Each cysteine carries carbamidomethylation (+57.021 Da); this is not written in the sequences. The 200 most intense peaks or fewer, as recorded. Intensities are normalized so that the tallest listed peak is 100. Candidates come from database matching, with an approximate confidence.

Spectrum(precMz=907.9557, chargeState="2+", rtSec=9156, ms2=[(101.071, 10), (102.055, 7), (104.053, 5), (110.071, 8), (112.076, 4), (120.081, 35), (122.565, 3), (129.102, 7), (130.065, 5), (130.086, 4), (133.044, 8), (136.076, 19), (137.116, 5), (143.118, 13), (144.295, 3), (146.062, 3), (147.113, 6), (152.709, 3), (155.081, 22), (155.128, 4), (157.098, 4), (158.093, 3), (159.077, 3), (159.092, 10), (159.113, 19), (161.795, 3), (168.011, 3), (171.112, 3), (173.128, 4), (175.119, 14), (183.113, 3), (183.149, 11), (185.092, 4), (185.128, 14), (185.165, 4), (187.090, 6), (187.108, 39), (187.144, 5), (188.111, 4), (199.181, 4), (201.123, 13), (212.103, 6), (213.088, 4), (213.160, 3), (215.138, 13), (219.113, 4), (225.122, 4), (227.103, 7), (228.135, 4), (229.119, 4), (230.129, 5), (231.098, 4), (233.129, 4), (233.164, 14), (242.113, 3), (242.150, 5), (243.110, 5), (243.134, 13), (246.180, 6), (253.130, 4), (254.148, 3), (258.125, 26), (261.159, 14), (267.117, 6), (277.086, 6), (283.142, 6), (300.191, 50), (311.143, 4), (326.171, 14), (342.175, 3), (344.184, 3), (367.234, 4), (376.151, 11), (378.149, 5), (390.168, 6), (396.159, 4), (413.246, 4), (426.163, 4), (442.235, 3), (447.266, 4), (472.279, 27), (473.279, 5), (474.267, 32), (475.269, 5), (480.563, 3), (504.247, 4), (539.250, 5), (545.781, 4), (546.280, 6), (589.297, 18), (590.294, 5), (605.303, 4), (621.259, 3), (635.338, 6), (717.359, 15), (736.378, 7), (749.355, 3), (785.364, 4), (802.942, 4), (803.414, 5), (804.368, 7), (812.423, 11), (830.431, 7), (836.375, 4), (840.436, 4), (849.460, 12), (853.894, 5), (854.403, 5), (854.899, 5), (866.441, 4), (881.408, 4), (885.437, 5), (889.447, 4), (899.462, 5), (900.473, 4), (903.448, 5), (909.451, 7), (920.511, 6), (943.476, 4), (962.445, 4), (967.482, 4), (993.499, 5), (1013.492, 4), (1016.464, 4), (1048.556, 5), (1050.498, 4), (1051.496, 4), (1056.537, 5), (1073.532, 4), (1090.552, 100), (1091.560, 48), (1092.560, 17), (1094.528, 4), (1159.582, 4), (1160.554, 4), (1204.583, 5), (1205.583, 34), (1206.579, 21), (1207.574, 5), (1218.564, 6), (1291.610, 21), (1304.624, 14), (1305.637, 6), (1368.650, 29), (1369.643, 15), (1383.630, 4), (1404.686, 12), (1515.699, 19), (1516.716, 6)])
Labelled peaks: 175.119 y1 +R; 474.267 y4 +GIE; 589.297 y5 +D; 717.359 y6 +Q; 830.431 y7 +L; 993.499 y8 +Y; 1090.552 y9 +P; 545.781 y9²⁺; 1205.583 y10 +D; 1368.650 y11 +Y; 1515.699 y12 +F; 187.108 b2 +SV; 300.191 b3 +I; 447.266 b4 +F; 158.093 y1-NH3; 812.423 y7-H2O; 1073.532 y9-NH3; 749.355 y12-H2O²⁺; 159.113 a2; 143.118 internal-GI-CO; 171.112 internal-GI; 185.092 internal-DP-CO; 185.165 internal-VI-CO; 213.088 internal-DP; 213.160 internal-VI; 215.138 internal-IE-CO; 225.122 internal-IE-H2O; 233.164 internal-IF-CO; 242.150 internal-LQ; 243.134 internal-IE; 261.159 internal-IF; 376.151 internal-YDP; 426.163 internal-FYD; 539.250 internal-IFYD; 101.071 immonium Q; 102.055 immonium E; 120.081 immonium F; 136.076 immonium Y; 188.111 b2 M+1; 475.269 y4 M+1; 1091.560 y9 M+1; 1092.560 y9 M+2; 1206.579 y10 M+1; 1207.574 y10 M+2; 1369.643 y11 M+1
Candidate sequences:
1. SVIFYDPYLQDGIER: 99%
Formula: C84H123N19O26; Calculated mass: 1813.8887 Da; Intensity explained: 53%; Observed mass: 1813.897 Da; Order taken from the database: S1-V2, G12-E14

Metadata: The sample material stems from Homo sapiens. Fragmentation by HCD.